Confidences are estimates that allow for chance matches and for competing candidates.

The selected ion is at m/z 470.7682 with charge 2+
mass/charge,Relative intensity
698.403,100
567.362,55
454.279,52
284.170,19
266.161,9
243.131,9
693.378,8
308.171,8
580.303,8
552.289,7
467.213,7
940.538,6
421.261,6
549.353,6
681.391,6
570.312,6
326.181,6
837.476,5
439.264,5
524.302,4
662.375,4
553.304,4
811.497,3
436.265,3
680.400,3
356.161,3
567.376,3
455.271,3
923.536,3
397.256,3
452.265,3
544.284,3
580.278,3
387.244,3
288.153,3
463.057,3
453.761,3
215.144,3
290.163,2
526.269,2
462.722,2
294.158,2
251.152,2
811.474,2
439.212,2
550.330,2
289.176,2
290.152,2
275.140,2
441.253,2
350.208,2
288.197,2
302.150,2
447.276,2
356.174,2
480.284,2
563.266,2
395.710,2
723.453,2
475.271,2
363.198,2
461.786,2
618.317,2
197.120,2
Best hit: EIMIGIHK 99%
Modified residues: none | Share of listed intensity explained: 62% | Order taken from the database: H7-K8
Peak annotations:
698.403 → y6
567.362 → y5
454.279 → y4
284.170 → y2
266.161 → y2-18
243.131 → b2
308.171 → GIH internal
811.497 → y7
436.265 → y4-18
356.161 → b3-18
397.256 → y3
544.284 → b5
526.269 → b5-18
251.152 → IH internal
550.330 → y5-17

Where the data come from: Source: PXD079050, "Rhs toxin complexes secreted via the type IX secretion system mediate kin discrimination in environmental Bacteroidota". Biological source: Chryseobacterium nematophagum. Experimental condition: material: culture supernatant (secreted proteins); time: overnight culture; extract: TCA precipitation. Digestion protease: trypsin. The peptides were measured on timsTOF HT.